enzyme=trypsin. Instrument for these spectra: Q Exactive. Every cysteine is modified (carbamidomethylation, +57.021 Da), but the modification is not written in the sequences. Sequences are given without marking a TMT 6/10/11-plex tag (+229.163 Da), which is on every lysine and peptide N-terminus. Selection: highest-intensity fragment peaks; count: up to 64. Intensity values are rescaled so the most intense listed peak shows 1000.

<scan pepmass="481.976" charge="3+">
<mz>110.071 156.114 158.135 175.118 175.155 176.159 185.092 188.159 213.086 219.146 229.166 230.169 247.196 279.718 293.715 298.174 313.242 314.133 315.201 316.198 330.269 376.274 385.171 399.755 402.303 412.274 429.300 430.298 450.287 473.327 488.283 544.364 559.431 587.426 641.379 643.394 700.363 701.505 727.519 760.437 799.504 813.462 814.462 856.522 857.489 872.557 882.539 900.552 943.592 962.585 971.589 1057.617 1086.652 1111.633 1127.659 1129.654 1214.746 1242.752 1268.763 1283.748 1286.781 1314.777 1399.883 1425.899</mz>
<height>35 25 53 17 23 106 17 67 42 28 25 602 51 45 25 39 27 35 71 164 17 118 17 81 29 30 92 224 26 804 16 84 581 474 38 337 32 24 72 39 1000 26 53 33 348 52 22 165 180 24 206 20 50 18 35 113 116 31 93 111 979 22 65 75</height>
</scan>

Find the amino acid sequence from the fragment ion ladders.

From precursor m/z 481.976 and charge 3+, the neutral mass comes to 1442.906 Da.

From the C-terminus, the y series, with water plus one proton (19.018) as its origin:
y1 376.274: +357.256 = K(+229.16)
y2 473.327: +97.053 = P
y3 544.364: +71.037 = A
y5 760.437: +216.073 = a gap (could be D + T, or E + S, in either order)
y6 857.489: +97.052 = P
How far from the last y ion to MH+? 586.42 = K(+229.16) with the terminal +229.16

The b ladder begins at 1.007 (a proton) and is read from the N-terminus:
b1 587.426: +586.419 = K(+229.16) with the terminal +229.16
b3 799.504: +212.078 = a gap (could be D + P, in either order)
b4 900.552: +101.048 = T
b5 971.589: +71.037 = A
Going from the last b ion to the whole peptide (MH+ minus water): 454.31 = a gap (could be K(+229.16) + P, in either order)

The complement of y 760.437 lies 115.02 from b 799.504: D

Matched peptide: KPDTAPK. Calculated mass: 1442.907 Da.

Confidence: high, 99%
Peak assignments:
185.092: int. PD-28
213.086: int. PD
230.169: cleaved tag
314.133: int. PDT
376.274: y1
385.171: int. PDTA
473.327: y2
544.364: y3
559.431: a1
587.426: b1
760.437: y5
799.504: b3
857.489: y6
872.557: a4
882.539: b4-18
900.552: b4
943.592: a5
971.589: b5